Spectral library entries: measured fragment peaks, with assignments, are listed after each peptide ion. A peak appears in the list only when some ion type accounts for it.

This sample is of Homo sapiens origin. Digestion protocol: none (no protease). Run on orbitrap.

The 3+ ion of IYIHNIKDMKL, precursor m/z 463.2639
110.071, 999 imm. H; 132.102, 149 y1; 136.075, 888 imm. Y;
249.160, 696 a2; 251.150, 255 internal IH; 252.108, 113 internal HN;
260.143, 102 internal MK; 260.197, 143 y2; 277.154, 142 b2;
365.193, 162 internal IHN; 391.238, 145 y3; 414.212, 133 internal YIH;
471.255, 104 internal NIKD; 528.254, 89 internal YIHN; 634.358, 123 y5;
861.484, 286 y7; 998.544, 967 y8; 1111.633, 213 y9;
1274.696, 244 y10
Posterior probability: 0.99

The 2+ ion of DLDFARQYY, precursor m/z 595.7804
84.044, 48 imm. Q-NH3; 86.097, 316 imm. L/I; 88.040, 51 a1;
101.071, 37 imm. Q; 120.081, 183 imm. F; 136.076, 487 imm. Y;
182.081, 190 y1; 201.123, 999 a2; 219.112, 42 internal FA;
229.118, 211 b2; 344.145, 126 b3; 490.239, 30 internal DFAR;
629.306, 88 y4; 700.340, 260 y5; 718.345, 78 b6;
846.408, 95 b7; 847.410, 465 y6; 945.416, 54 y7-NH3;
962.438, 672 y7; 981.482, 86 a8; 1009.466, 33 b8;
1190.552, 109 precursor
Posterior probability: 0.99